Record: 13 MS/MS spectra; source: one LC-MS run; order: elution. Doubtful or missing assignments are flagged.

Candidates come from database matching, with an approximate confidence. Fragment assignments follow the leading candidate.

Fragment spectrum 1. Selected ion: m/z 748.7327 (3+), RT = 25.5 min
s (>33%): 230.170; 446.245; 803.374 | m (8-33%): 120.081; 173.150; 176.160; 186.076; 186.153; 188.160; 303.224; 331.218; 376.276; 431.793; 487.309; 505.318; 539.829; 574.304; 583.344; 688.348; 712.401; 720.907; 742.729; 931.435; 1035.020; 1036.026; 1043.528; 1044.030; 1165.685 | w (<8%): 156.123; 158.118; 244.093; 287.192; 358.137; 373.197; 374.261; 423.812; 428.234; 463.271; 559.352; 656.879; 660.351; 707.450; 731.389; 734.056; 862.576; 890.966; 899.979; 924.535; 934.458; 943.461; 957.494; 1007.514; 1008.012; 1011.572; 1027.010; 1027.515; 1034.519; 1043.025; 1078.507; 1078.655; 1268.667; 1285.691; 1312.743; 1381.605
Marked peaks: 230.170 [whole tag], 446.245 [b2], 803.374 [b5], 376.276 [y1], 431.793 [y3 2+], 331.218 [b1], 720.907 [y8 2+], 712.401 [y8-NH3 2+], 931.435 [b6], 505.318 [y2], 583.344 [y6 2+], 574.304 [b3], 742.729 [precursor-NH3 3+], 120.081 [imm. F], 1165.685 [y6], 303.224 [a1], 688.348 [b4], 539.829 [y5 2+], 487.309 [y2-H2O], 890.966 [y11-NH3 2+], 656.879 [y7 2+], 1078.655 [y5], 244.093 [internal DQ], 934.458 [b12 2+], 862.576 [y3], 1312.743 [y7], 660.351 [a4], 1078.507 [b7], 1381.605 [b10], 428.234 [b2-H2O], 358.137 [internal DQN]
Interpretation: (tmt)-TDQNDQFSSEK(tmt)EK(tmt) as its M+1 isotope, high
PTMs: a TMT 6/10/11-plex tag on the N-terminus, a TMT 6/10/11-plex tag on K11 and a TMT 6/10/11-plex tag on K13 | Backbone bonds with an ion: 11 of 12 | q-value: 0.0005 | Taxon: Mus musculus

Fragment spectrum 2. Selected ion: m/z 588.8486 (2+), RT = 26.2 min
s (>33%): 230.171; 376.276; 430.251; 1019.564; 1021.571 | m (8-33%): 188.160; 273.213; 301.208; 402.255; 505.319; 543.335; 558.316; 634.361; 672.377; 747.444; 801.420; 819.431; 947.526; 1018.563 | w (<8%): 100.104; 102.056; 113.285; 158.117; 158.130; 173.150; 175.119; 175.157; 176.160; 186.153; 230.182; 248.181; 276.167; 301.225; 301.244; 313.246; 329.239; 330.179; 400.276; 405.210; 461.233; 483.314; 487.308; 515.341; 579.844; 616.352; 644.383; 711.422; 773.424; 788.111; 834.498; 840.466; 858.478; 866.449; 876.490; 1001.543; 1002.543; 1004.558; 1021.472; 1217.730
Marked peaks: 230.171 [whole tag], 301.208 [b1], 402.255 [b2], 273.213 [a1], 515.341 [b3], 644.383 [b4], 773.424 [b5], 175.119 [y1], 102.056 [imm. E]
Interpretation: (tmt)-ATLEEARR as its M+2 isotope, medium; or (tmt)-ATLRTTER, very low
More than one peptide fits the precursor and some of the fragments.

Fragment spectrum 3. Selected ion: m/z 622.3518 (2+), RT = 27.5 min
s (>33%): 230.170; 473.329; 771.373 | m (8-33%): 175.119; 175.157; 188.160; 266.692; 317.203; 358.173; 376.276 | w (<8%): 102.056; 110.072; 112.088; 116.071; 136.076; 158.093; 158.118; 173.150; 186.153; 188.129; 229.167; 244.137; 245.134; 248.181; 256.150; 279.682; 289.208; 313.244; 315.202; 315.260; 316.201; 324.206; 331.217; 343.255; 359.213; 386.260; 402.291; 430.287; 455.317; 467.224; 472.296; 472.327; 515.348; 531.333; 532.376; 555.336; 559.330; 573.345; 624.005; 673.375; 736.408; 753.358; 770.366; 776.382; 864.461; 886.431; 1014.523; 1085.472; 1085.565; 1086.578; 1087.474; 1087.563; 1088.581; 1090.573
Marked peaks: 473.329 [y2], 230.170 [whole tag], 771.373 [b5], 376.276 [y1], 317.203 [b1], 289.208 [a1], 430.287 [b2], 402.291 [a2], 559.330 [b3], 102.056 [imm. E], 753.358 [b5-H2O], 531.333 [a3], 455.317 [y2-H2O]
Interpretation: (tmt)-SLED(-h2o)DPK(tmt), low; or (tmt)-SLEDD(-h2o)PK(tmt), low
Localization is not certain.
Taxon: Mus musculus

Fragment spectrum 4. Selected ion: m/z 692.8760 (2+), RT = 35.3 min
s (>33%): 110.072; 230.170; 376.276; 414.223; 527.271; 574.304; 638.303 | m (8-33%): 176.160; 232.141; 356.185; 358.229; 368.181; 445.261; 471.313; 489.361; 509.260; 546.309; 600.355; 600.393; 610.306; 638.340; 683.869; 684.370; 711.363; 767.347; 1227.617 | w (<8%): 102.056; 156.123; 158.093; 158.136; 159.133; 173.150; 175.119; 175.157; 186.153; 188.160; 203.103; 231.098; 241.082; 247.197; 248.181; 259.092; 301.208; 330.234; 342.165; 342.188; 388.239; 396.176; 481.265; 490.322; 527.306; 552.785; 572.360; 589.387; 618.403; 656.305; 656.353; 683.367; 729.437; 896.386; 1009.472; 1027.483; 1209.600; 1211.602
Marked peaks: 230.170 [whole tag], 376.276 [y1], 638.303 [b3], 600.393 [y3-H2O], 358.229 [b1], 610.306 [a3], 489.361 [y2], 767.347 [b4], 471.313 [b2], 684.370 [precursor-H2O 2+ M+1], 683.869 [precursor-H2O 2+], 618.403 [y3], 896.386 [b5], 330.234 [a1], 1009.472 [b6], 102.056 [imm. E], 729.437 [y4-H2O]
Interpretation: (tmt)-QLEEEIK(tmt) with a calcium ion in place of two protons (+37.947 Da); the site is not settled, medium; or (tmt)-QIEEEIK(tmt), carrying a calcium ion in place of two protons (+37.947 Da) at an undetermined site, very low
These differ only by I and L, which have the same mass.

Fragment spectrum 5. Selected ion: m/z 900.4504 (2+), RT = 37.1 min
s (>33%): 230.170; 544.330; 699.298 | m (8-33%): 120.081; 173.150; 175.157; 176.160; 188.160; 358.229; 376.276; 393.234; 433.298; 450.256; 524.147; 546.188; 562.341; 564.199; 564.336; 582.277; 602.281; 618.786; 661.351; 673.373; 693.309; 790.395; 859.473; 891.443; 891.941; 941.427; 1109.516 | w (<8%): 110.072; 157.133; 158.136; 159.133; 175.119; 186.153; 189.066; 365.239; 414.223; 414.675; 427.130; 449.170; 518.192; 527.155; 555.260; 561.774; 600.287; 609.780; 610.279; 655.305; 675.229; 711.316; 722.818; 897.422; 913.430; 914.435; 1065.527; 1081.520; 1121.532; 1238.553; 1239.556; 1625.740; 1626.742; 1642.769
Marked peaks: no assignments
Interpretation: unidentified

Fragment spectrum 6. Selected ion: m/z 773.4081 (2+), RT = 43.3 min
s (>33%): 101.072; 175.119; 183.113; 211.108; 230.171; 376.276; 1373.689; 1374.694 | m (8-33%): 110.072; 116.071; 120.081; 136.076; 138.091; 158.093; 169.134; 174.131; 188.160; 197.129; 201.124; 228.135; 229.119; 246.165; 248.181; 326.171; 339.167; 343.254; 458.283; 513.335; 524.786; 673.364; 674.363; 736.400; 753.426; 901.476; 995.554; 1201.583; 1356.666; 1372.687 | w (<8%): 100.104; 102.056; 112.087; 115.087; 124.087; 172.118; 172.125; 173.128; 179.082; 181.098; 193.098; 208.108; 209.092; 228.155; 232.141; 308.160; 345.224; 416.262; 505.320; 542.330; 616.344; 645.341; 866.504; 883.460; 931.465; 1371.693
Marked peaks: 230.171 [whole tag], 175.119 [y1], 901.476 [y9], 158.093 [y1-NH3], 673.364 [y7], 1201.583 [b10], 102.056 [imm. E], 345.224 [y3], 1371.693 [b12], 416.262 [y4], 232.141 [y2], 616.344 [y6], 645.341 [b4], 112.087 [imm. R-NH3], 883.460 [y9-H2O]
Interpretation: (tmt)-VNSDEVGGE(me)ALGR, low

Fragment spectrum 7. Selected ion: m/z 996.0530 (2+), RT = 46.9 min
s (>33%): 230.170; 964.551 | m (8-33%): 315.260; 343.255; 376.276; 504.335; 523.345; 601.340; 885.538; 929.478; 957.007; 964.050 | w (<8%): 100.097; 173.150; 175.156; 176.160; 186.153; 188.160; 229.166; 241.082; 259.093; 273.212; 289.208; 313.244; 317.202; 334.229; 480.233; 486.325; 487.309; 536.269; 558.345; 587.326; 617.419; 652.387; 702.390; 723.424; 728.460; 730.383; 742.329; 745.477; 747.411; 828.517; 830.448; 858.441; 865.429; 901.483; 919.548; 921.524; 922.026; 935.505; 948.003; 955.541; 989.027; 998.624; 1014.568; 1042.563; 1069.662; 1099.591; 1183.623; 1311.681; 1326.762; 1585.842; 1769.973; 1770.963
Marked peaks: no assignments
Interpretation: no peptide assigned

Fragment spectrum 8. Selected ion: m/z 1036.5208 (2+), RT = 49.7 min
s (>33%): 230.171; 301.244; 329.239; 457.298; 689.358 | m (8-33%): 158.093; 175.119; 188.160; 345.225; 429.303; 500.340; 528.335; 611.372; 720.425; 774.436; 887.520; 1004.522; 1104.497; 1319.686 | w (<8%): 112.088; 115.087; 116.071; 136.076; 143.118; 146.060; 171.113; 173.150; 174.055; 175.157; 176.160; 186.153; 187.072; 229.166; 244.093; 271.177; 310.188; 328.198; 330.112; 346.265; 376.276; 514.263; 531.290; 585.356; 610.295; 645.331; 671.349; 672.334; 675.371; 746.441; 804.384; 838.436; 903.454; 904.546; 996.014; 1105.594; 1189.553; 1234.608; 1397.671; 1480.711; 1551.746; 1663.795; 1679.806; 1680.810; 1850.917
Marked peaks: 230.171 [whole tag], 689.358 [y7], 457.298 [b2], 329.239 [b1], 301.244 [a1], 1004.522 [precursor-CH4SO 2+], 345.225 [y3], 528.335 [b3], 175.119 [y1], 611.372 [b4-CH4SO], 774.436 [b5-CH4SO], 1104.497 [y10-NH3], 500.340 [a3], 1319.686 [b9-CH4SO], 887.520 [b6-CH4SO], 429.303 [a2], 158.093 [y1-NH3], 136.076 [imm. Y], 531.290 [y5], 328.198 [y3-NH3], 675.371 [b4], 804.384 [y8], 1105.594 [b7-CH4SO], 1480.711 [y13-CH4SO], 1397.671 [y12], 672.334 [y7-NH3], 671.349 [y7-H2O], 143.118 [internal GL-CO], 514.263 [y5-NH3], 838.436 [b5], 1680.810 [y15-CH4SO M+1], 1234.608 [y11], 112.088 [imm. R-NH3], 1551.746 [y14-CH4SO], 903.454 [y9], 244.093 [internal GEG], 187.072 [internal GE], 1679.806 [y15-CH4SO], 271.177 [y2-NH3], 171.113 [internal GL]
Interpretation: (tmt)-VQAM(ox)YIW(diox)VDGTGEGLR, fairly high
PTMs: a TMT 6/10/11-plex tag on the N-terminus, oxidation on M4 and dioxidation on W7 | Backbone bonds with an ion: 11 of 15 | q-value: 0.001 | Taxon: Mus musculus

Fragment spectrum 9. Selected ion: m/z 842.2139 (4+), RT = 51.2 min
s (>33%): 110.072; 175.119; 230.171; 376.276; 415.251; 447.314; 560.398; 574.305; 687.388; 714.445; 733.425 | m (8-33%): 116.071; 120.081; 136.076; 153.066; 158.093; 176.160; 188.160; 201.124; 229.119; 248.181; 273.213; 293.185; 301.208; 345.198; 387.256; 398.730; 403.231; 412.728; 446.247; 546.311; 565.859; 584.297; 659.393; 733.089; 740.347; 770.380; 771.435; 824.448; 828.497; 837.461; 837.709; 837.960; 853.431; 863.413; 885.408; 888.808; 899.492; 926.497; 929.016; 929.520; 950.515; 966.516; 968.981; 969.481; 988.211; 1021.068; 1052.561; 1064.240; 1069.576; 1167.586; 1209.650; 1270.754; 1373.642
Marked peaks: 230.171 [whole tag], 175.119 [y1], 714.445 [y10 2+], 110.072 [imm. H], 574.305 [b3], 687.388 [b4], 733.425 [y17 3+ M+1], 345.198 [b1], 969.481 [b15 2+ M+1], 771.435 [y18 3+], 412.728 [b5 2+], 824.448 [b5], 968.981 [b15 2+], 733.089 [y17 3+], 1052.561 [b7], 584.297 [b8 2+], 929.520 [y14 2+ M+1], 837.709 [precursor-NH3 4+ M+1], 926.497 [b20 3+], 158.093 [y1-NH3], 659.393 [a4], 929.016 [y14 2+], 837.960 [precursor-NH3 4+ M+2], 1167.586 [b8], 446.247 [b2], 828.497 [y7], 837.461 [precursor-NH3 4+], 546.311 [a3], 888.808 [b19 3+], 403.231 [y3]
Interpretation: (tmt)-DTQLHLDDALRGQEDLK(tmt)EQLAIVER as its M+2 isotope, high
PTMs: a TMT 6/10/11-plex tag on the N-terminus and a TMT 6/10/11-plex tag on K17 | Backbone bonds with an ion: 14 of 24 | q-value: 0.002

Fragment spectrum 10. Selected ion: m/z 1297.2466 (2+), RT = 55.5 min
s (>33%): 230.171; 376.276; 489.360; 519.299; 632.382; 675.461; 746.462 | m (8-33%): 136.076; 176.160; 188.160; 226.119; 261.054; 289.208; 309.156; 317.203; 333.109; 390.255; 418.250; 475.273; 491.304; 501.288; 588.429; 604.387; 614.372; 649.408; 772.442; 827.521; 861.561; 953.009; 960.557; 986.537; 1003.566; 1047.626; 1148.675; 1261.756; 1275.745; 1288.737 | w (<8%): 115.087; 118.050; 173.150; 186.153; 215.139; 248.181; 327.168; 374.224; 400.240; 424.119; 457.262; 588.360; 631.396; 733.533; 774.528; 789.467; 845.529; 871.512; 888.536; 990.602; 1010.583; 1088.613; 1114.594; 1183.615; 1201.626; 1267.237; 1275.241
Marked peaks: 376.276 [y1], 230.171 [whole tag], 519.299 [b3], 489.360 [y2], 632.382 [b4], 675.461 [y4], 317.203 [b1], 418.250 [b2], 861.561 [y6], 588.429 [y3], 604.387 [a4], 1047.626 [y8], 501.288 [b3-H2O], 491.304 [a3], 289.208 [a1], 614.372 [b4-H2O], 1148.675 [y9], 1261.756 [y10], 390.255 [a2], 774.528 [y5], 1201.626 [b9-NH3], 1114.594 [b8-NH3], 990.602 [y7], 215.139 [internal TL], 400.240 [b2-H2O]
Interpretation: (tmt)-STTLRVDQ(deam)SILTGESVSVIK(tmt) as its M+1 isotope, fairly high
PTMs: a TMT 6/10/11-plex tag on the N-terminus, deamidation on Q8 and a TMT 6/10/11-plex tag on K20 | Backbone bonds with an ion: 14 of 19

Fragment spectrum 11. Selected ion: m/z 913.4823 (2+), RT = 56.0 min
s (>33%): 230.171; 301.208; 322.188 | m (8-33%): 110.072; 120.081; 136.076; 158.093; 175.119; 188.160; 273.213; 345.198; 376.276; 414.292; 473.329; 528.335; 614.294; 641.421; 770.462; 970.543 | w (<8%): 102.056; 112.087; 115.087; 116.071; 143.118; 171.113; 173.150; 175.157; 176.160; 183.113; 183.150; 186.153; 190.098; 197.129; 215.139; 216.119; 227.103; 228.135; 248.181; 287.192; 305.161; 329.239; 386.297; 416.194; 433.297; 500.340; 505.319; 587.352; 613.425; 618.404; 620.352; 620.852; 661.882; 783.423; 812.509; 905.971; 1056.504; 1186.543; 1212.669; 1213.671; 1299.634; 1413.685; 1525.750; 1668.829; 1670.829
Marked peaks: 230.171 [whole tag], 301.208 [b1], 322.188 [y2], 175.119 [y1], 273.213 [a1], 528.335 [b3], 120.081 [imm. F], 136.076 [imm. Y], 414.292 [b2], 770.462 [b5], 614.294 [y4], 970.543 [b7], 158.093 [y1-NH3], 641.421 [b4], 1056.504 [y8], 305.161 [y2-NH3], 386.297 [a2], 500.340 [a3], 112.087 [imm. R-NH3], 613.425 [a4], 228.135 [internal LN], 102.056 [imm. E], 1213.671 [b9 M+1], 1212.669 [b9], 143.118 [internal GI-CO], 171.113 [internal GI], 1525.750 [y12]
Interpretation: (tmt)-ALNLEE(me)GIEYEFR, fairly high
PTMs: a TMT 6/10/11-plex tag on the N-terminus and methylation on E6 | Backbone bonds with an ion: 9 of 12 | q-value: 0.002 | Taxon: Mus musculus

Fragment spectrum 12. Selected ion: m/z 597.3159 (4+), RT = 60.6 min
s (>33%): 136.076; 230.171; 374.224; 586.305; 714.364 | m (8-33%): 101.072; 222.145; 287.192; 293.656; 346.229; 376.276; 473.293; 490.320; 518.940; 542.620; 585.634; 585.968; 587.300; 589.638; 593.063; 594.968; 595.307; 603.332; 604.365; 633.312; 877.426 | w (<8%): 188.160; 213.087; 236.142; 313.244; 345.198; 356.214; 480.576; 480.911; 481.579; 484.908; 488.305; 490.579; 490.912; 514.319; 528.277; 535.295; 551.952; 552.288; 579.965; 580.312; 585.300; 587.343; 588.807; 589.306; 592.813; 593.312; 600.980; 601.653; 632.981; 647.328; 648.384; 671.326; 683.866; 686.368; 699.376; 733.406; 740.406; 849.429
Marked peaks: 230.171 [whole tag], 586.305 [b4], 136.076 [imm. Y], 374.224 [b2], 714.364 [b5], 376.276 [y1], 490.320 [y2], 604.365 [y3], 346.229 [a2], 473.293 [y2-NH3], 101.072 [imm. Q], 877.426 [b6], 287.192 [b1], 593.063 [precursor-NH3 4+], 593.312 [precursor-NH3 4+ M+1], 213.087 [internal PD], 686.368 [a5], 849.429 [a6], 356.214 [b2-H2O], 592.813 [precursor-H2O 4+]
Interpretation: (tmt)-GSPDQYLAGLLSLAENNK(tmt) with a calcium ion in place of two protons (+37.947 Da) (unlocalised), low

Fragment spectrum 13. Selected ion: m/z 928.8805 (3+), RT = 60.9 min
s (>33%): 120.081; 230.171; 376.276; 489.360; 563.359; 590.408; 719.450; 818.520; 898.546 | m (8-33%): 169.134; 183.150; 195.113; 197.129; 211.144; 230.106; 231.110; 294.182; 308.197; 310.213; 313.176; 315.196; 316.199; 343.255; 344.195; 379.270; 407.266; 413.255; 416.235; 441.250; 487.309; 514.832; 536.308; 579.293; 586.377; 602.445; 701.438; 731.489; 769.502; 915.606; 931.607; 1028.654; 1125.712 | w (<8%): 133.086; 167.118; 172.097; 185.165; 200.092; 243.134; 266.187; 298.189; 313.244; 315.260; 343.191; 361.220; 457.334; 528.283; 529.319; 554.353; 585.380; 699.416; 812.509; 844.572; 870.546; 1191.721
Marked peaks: 376.276 [y1], 563.359 [y8 2+], 230.171 [whole tag], 898.546 [b5], 120.081 [imm. F], 489.360 [y2], 590.408 [y3], 818.520 [y5], 719.450 [y4], 183.150 [internal PI-CO], 211.144 [internal PI], 294.182 [internal PPV], 308.197 [internal PPI], 769.502 [b4], 407.266 [internal PPIV], 344.195 [internal PVF], 441.250 [internal PPVF], 1028.654 [y7], 1125.712 [y8], 169.134 [internal PV-CO], 195.113 [internal PP], 197.129 [internal PV], 514.832 [y7 2+], 931.607 [y6], 701.438 [y4-H2O], 310.213 [internal PIV], 536.308 [internal PPIVE], 870.546 [a5], 167.118 [internal PP-CO], 554.353 [y8-H2O 2+], 528.283 [internal PPVFS], 1191.721 [b8]
Interpretation: (tmt)-VIVK(succ)EPPVFSSFPPIVETLK(tmt), fairly high
PTMs: a TMT 6/10/11-plex tag on the N-terminus, succinylation on K4 and a TMT 6/10/11-plex tag on K20 | Backbone bonds with an ion: 11 of 19 | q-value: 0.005 | Taxon: Mus musculus

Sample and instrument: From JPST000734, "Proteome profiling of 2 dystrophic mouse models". Sample origin: Mus musculus. The digest was prepared with trypsin. Instrument = Q Exactive; fragmentation = HCD.